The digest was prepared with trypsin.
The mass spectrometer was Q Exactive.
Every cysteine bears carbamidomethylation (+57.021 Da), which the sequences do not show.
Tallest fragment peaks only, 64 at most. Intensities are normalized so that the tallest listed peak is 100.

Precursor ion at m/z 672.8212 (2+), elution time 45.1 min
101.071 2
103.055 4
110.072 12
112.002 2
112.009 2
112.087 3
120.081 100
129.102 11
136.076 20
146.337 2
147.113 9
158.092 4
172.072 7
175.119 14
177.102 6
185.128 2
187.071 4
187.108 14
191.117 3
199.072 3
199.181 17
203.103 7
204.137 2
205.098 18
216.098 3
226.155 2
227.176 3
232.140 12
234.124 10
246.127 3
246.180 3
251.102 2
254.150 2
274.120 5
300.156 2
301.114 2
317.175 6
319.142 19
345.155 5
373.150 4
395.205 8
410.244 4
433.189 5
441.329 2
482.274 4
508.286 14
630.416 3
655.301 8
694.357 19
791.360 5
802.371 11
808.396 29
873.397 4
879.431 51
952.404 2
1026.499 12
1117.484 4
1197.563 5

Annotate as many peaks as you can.
175.119 = y1 +R; 232.140 = y2 +G; 395.205 = y3 +Y; 508.286 = y4 +L; 694.357 = y6 +GE; 808.396 = y7 +N; 879.431 = y8 +A; 1026.499 = y9 +F; 1197.563 = y11 +GN; 205.098 = b2 +FG; 319.142 = b3 +N; 158.092 = y1-NH3; 791.360 = y7-NH3; 177.102 = a2; 172.072 = int. GN; 187.071 = int. GE; 300.156 = int. GEL; 301.114 = int. NGE; 112.087 = imm R-NH3; 120.081 = imm F; 136.076 = imm Y

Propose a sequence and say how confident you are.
{"FGNFANGELYGR": "very high, 99%"}

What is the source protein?
Phosphatidylglycerol--prolipoprotein diacylglyceryl transferase (lgt, S6A7T4, Treponema pedis), residues 163 to 174.